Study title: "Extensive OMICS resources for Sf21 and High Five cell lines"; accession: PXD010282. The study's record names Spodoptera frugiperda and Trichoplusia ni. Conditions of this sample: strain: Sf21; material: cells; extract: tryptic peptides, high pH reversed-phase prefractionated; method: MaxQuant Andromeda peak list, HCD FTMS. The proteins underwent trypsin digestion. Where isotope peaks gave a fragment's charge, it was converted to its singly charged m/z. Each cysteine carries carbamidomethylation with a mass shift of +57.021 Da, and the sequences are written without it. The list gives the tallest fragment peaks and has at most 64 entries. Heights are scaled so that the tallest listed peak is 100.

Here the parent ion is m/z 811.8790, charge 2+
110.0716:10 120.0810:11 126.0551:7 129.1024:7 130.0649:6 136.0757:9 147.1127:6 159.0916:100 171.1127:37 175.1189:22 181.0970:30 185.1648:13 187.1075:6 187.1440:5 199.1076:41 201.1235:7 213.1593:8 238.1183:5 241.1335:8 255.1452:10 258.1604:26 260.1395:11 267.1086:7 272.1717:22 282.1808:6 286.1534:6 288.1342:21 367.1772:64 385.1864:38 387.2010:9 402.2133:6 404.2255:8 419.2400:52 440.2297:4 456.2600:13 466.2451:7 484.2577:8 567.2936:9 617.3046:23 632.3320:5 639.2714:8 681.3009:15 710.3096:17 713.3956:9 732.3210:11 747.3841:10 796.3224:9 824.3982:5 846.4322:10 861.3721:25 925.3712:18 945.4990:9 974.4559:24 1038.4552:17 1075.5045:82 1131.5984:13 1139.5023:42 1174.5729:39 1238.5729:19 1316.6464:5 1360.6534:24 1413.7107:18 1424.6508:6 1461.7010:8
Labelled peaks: 120.0810 imm F | 159.0916 imm W | 171.1127 a2 | 175.1189 y1 | 181.0970 b2-18 | 199.1076 b2 | 201.1235 internal VT | 255.1452 y2-17 | 258.1604 internal WV-28 | 260.1395 internal TW-28 | 272.1717 y2 | 286.1534 internal WV | 288.1342 internal TW | 367.1772 b3-18 | 385.1864 b3 | 387.2010 internal TWV | 402.2133 y3-17 | 419.2400 y3 | 456.2600 a4 | 466.2451 b4-18 | 484.2577 b4 | 567.2936 b5-18 | 617.3046 y5-64 | 681.3009 y5 | 796.3224 y6 | 861.3721 y7-64 | 925.3712 y7 | 974.4559 y8-64 | 1038.4552 y8 | 1075.5045 y9-64 | 1139.5023 y9 | 1174.5729 y10-64 | 1238.5729 y10 | 1360.6534 y11-64 | 1424.6508 y11 | 1461.7010 y12-64
Sequence: PTWVTIEDM(ox)DFPR
Posterior probability: 0.99
Alternative assignments: none in contention
Modifications: oxidation on M9 | Formula: C73H107N17O23S | Calculated mass: 1621.7446 Da | Share of listed intensity explained: 79% | Cleavages seen: 10 of 12 | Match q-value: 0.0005 | Neutral mass: 1621.743 Da